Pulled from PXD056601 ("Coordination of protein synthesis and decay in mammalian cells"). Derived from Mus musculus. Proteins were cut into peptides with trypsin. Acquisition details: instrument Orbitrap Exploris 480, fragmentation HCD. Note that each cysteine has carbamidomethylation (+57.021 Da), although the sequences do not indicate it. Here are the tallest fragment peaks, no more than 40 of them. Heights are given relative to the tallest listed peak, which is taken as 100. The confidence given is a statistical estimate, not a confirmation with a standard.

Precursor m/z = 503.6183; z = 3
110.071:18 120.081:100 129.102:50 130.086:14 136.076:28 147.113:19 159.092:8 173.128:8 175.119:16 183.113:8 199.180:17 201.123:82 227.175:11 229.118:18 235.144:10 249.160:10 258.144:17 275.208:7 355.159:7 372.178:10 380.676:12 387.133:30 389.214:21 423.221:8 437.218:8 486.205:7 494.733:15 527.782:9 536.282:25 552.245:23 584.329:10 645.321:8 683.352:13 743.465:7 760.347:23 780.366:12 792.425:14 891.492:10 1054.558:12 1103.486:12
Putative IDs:
1) DIILYVKEEMKK - near certain
Modified residues: none | Error: +0.7 ppm | Intensity explained: 37% | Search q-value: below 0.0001 | Protein's organism: Mus musculus | Measured neutral mass: 1507.833 Da
Explained peaks: 201.12 is a2, 129.10 is y1-H2O, 136.08 is imm. Y, 147.11 is y1, 229.12 is b2, 130.09 is y1-NH3, 792.43 is y6, 1054.56 is y8, 891.49 is y7, 584.33 is y9++, 527.78 is y8++, 275.21 is y2
Apparently also in the isolation window: KKDASDDLDDLNFFNQK (4+), giving 389.21 is y3, 536.28 is y4, 645.32 is b6, 683.35 is y5, 760.35 is b7, 1103.49 is b10